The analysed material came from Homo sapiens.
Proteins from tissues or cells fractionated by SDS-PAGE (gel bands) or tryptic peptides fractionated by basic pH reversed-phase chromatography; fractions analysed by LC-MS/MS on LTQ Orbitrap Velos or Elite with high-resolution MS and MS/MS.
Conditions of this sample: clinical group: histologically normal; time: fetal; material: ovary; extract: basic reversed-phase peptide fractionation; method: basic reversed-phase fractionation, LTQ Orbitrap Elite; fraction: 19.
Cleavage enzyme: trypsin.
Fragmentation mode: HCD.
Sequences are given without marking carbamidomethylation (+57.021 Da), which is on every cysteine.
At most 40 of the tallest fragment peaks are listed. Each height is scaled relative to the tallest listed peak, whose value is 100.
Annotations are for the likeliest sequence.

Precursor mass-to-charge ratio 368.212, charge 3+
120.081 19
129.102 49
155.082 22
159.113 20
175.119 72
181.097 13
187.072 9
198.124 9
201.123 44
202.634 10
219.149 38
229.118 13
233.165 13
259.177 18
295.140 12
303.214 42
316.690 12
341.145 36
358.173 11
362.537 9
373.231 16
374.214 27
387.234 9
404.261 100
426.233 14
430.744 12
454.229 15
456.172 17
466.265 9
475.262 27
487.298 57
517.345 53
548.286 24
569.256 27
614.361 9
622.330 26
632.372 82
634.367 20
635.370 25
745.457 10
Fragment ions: 175.12 y1 | 303.21 y2 | 404.26 y3 | 202.63 y3 2+ | 517.35 y4 | 259.18 y4 2+ | 632.37 y5 | 316.69 y5 2+ | 745.46 y6 | 373.23 y6 2+ | 430.74 y7 2+ | 466.27 y8 2+ | 358.17 b3 | 387.23 y3-NH3 | 614.36 y5-H2O | 341.15 b3-NH3 | 454.23 b4-NH3 | 569.26 b5-NH3 | 362.54 precursor-NH3 3+ | 187.07 internal-AD | 201.12 internal-DI-CO | 229.12 internal-DI
Candidate: [Carbamyl]-KADIDLTKR
Match confidence: firm
Other possibilities: none found
Mods: carbamylation on the N-terminus
Formula: C46H83N15O16
Calculated mass: 1101.6142 Da
Matched intensity: 59%
From protein: Small ribosomal subunit protein uS13 (RPS18, P62269)
Order not shown by the fragments: none